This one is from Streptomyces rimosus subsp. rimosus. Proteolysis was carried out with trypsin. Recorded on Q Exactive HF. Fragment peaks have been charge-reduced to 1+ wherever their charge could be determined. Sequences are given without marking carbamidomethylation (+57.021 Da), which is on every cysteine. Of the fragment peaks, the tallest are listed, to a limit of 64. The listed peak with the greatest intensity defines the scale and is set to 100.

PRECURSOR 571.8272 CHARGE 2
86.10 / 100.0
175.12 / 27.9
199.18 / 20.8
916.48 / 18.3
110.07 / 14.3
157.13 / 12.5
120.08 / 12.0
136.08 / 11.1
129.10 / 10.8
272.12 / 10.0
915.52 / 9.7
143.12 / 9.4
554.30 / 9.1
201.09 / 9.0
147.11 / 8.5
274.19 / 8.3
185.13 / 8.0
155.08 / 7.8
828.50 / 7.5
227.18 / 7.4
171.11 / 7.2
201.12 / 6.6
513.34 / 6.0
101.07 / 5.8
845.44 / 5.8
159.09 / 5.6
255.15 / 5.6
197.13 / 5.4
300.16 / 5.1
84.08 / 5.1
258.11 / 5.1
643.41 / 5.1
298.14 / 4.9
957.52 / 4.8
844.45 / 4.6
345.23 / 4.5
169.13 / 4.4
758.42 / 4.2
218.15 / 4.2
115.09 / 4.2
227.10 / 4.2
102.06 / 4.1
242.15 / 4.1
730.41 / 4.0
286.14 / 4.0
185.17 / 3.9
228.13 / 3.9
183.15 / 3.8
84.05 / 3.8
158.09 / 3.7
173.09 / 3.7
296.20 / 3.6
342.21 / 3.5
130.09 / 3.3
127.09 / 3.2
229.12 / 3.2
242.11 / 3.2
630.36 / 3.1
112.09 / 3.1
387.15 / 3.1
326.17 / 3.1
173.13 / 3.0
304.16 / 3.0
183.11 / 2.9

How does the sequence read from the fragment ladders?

The neutral mass is 1141.640 Da for the 2+ precursor at m/z 571.8272.

y series | from C-terminus | start H2O + H+ (19.018):
y1 175.12: +156.10 = R
y2 304.16: +129.04 = E
y(n) 730.41: +426.25 = a gap of unknown composition
y(n) 845.44: +115.03 = D
y(n) 916.48: +71.04 = A
Step from the final y ion to the whole peptide (MH+): 226.17 = a gap consistent with L/I + L/I

Partial sequence: (226.17 Da)AD(426.25 Da)ER.

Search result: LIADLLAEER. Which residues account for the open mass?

- LI: calculated 226.168, observed 226.17
- LLAE: calculated 426.248, observed 426.25
Whole peptide: calculated 1141.634 Da, measured 1141.640.

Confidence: secure
Assigned peaks:
y1	175.12
y2	304.16
y6	730.41
y7	845.44
y8	916.48
b2	227.18
y1-NH3	158.09
a2	199.18
internal IAD	300.16
internal DLL	342.21
imm E-H2O	84.05
imm L/I	86.10
imm E	102.06
imm R-NH3	112.09